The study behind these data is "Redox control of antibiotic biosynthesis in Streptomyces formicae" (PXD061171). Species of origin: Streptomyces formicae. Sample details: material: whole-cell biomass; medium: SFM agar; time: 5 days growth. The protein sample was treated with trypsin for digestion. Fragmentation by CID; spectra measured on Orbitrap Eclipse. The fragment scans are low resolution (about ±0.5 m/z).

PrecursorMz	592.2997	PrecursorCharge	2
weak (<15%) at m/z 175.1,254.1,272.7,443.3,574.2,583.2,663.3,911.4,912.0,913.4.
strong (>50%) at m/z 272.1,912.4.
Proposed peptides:
#1 (+304.21)-EESFDPR (confidence 90%)
Modifications: a TMTpro tag on the N-terminus
Theoretical neutral mass: 1182.5842 Da
Error: +0.6 ppm
Backbone bonds with an ion: 2 of 6
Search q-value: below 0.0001
Source protein: Anthranilate phosphoribosyltransferase (trpD, A0A291Q5S6)
Species: Streptomyces formicae
Residues the ladder does not order: E1-D5
Peaks accounted for: y1 +R 175.1; y2 +P 272.1; b5 912.4; y2-H2O 254.1; b5 13C 913.4